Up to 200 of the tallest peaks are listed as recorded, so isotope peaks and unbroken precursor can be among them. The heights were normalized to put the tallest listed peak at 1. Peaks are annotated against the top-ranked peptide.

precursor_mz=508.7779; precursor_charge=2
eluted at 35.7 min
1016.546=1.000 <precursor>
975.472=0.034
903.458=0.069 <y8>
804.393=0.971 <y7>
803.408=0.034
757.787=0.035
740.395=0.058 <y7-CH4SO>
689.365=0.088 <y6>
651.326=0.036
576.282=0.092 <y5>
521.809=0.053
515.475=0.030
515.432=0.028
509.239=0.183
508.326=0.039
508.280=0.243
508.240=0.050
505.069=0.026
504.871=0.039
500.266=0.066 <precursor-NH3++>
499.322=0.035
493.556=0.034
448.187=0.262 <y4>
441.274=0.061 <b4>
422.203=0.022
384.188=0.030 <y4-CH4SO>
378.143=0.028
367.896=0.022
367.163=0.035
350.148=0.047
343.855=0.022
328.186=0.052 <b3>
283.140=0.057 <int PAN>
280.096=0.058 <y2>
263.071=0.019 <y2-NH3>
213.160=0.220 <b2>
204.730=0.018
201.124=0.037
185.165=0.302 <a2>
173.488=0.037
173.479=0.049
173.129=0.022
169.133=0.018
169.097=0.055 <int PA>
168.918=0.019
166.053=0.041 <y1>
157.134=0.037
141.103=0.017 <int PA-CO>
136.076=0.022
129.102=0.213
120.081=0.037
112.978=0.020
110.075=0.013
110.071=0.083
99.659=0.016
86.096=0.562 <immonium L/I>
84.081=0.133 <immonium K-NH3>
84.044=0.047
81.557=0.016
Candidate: IVDIKPANM[Oxidation], probability 0.99
Calculated monoisotopic mass: 1015.5372 Da
Error: +4.0 ppm
Intensity explained: 70%
Bonds covered: 7 of 8
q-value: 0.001
Precursor neutral mass: 1015.541 Da
Stretches of unproven order: P6-A7

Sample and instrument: Source species: Homo sapiens. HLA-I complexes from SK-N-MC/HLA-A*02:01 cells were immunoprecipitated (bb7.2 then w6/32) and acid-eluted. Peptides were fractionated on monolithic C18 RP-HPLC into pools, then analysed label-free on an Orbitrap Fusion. Sample details: run type: fraction series; strain: SK-N-MC expressing HLA-A*02:01; material: cells; health: Ewing sarcoma; treatment: untreated; extract: HLA class I peptides (bb7.2 immunoprecipitation); fraction: 7. Enzyme field: none; sample not digested. Tandem mass spectra were obtained on Orbitrap Fusion.